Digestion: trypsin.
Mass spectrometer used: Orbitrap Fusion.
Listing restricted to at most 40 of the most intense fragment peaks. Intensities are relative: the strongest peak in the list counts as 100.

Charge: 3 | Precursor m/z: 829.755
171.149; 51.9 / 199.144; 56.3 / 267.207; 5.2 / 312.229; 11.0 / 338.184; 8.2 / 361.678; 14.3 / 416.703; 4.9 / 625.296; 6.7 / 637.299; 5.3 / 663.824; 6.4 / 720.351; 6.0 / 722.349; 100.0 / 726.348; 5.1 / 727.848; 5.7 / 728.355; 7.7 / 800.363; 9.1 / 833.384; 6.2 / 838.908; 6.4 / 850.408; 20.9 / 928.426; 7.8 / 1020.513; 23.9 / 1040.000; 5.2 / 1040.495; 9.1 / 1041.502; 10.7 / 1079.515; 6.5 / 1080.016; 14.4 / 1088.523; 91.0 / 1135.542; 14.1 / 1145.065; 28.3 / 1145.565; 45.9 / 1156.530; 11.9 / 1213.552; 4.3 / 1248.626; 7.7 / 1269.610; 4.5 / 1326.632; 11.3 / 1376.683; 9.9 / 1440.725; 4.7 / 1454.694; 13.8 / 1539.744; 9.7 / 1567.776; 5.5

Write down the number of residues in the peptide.
It has 22 residues.

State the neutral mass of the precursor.
Multiplying (m/z − 1.00728) by 3 gives a neutral mass of 2486.243 Da.

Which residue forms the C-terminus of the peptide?
Arginine, symbol R.

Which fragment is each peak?
338.184 y2, 625.296 y5, 722.349 y6, 361.678 y6(2+), 850.408 y7, 1020.513 y9, 1135.542 y10, 1248.626 y11, 1376.683 y12, 1539.744 y13, 838.908 y14(2+), 1040.000 y18(2+), 1088.523 y19(2+), 1145.065 y20(2+), 199.144 b2, 312.229 b3, 833.384 y7-NH3, 416.703 y7-H2O(2+), 1079.515 y19-H2O(2+), 1080.016 y19-NH3(2+), 171.149 a2, 637.299 int PSDVTH, 1040.495 y18(2+) isotope, 1145.565 y20(2+) isotope

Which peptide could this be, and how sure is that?
VVLPSDVTHYQLDGLQPGTEYR
Match probability: 99%
Also possible: none found

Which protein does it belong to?
Collagen alpha-1(VII) chain (COL7A1, A0A8D1EJ20), residues 460 to 481.

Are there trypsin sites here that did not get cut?
There are none.

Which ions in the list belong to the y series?
y2, y5, y6, y7, y9, y10, y11, y12, y13, y14, y18, y19 and y20.

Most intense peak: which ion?
At m/z 722.349 the ion is y6, which denotes the last 6 residues (PGTEYR), charge 1+.